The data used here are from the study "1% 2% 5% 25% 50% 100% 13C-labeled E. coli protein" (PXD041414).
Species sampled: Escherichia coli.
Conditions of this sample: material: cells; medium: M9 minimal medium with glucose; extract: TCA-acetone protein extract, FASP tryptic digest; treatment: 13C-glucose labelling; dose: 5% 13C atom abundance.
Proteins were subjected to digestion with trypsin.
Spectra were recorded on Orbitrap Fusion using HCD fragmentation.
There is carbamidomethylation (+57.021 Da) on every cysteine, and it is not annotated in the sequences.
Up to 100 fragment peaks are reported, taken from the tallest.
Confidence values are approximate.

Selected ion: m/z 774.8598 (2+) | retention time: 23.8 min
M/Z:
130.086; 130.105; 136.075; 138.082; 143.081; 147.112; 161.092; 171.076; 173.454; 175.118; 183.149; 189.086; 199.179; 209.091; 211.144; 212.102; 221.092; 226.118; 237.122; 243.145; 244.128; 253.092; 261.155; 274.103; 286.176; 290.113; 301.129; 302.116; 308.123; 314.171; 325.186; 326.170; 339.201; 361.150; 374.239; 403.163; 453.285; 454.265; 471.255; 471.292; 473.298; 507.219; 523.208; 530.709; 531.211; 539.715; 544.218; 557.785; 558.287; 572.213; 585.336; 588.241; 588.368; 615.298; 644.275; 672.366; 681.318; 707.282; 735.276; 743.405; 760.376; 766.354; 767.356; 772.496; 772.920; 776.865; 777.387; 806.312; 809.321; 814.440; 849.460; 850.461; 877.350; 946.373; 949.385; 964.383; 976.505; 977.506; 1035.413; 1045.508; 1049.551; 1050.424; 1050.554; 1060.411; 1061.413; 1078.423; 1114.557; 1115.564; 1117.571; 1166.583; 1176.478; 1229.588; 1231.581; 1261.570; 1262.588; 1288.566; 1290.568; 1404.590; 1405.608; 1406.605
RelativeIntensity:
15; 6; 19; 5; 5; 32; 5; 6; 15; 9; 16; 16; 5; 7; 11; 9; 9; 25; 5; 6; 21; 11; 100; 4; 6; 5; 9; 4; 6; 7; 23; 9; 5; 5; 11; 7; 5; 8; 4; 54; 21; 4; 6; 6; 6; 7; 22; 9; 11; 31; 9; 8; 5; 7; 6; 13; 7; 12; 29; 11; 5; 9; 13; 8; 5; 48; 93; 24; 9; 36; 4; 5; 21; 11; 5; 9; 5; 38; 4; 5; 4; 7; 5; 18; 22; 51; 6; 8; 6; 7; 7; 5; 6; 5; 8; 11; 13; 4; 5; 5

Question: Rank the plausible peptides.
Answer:
1. STMDHYAASNPLNK, 0.99

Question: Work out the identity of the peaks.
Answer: {"y1-NH3": 130.086, "immonium Y": 136.075, "internal AA": 143.081, "y1": 147.112, "a2": 161.092, "b2-H2O": 171.076, "internal PL-CO": 183.149, "b2": 189.086, "internal PL": 211.144, "internal NP": 212.102, "y2-H2O": 243.145, "y2-NH3": 244.128, "internal DH": 253.092, "y2": 261.155, "internal HY": 301.129, "b3-H2O": 302.116, "internal NPL": 325.186, "y3": 374.239, "y4-NH3": 454.265, "y4": 471.292, "b10-H2O(2+)": 530.709, "b10-H2O(2+) iso1": 531.211, "b10(2+)": 539.715, "a5": 544.218, "y10(2+)": 557.785, "y10(2+) iso1": 558.287, "b5": 572.213, "y5": 585.336, "b11(2+)": 588.241, "y11(2+)": 615.298, "y6": 672.366, "a6": 707.282, "b6": 735.276, "y7": 743.405, "b7": 806.312, "y8": 814.440, "b8": 877.350, "b9-H2O": 946.373, "b9": 964.383, "y9": 977.506, "a10": 1050.424, "b10-H2O": 1060.411, "b10-H2O iso1": 1061.413, "b10": 1078.423, "y10": 1114.557, "y10 iso1": 1115.564, "y11": 1229.588, "b12": 1288.566}

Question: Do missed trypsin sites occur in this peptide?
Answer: Missed cleavages: none.

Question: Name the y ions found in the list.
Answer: y1, y2, y3, y4, y5, y6, y7, y8, y9, y10 and y11.